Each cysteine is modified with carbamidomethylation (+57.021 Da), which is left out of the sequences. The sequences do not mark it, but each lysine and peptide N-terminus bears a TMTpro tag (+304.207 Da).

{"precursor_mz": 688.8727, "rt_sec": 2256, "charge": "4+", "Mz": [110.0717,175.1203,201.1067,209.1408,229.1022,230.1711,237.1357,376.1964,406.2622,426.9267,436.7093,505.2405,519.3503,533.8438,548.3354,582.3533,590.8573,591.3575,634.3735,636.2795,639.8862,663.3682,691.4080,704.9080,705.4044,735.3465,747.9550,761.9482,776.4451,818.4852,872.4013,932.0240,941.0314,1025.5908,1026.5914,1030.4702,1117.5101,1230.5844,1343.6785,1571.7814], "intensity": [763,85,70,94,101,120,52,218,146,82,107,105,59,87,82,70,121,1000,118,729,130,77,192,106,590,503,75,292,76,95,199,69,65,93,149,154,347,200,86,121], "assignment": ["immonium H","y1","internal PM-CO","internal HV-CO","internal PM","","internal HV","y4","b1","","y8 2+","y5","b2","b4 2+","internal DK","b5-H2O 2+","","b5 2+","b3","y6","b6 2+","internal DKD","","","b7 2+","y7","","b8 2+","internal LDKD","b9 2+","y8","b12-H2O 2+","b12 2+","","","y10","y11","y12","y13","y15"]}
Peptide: TLDKDPMLLSGTHVMEGSGR (99%)
Monoisotopic mass: 2751.4545 Da
Precursor mass error: +2.6 ppm
Taxon: Mus musculus
Precursor neutral mass: 2751.462 Da

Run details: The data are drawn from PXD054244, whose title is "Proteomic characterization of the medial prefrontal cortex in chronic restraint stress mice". Origin (species): Mus musculus. Recorded for this sample: material: medial prefrontal cortex. Cleaved with trypsin. Spectra from Orbitrap Fusion Lumos.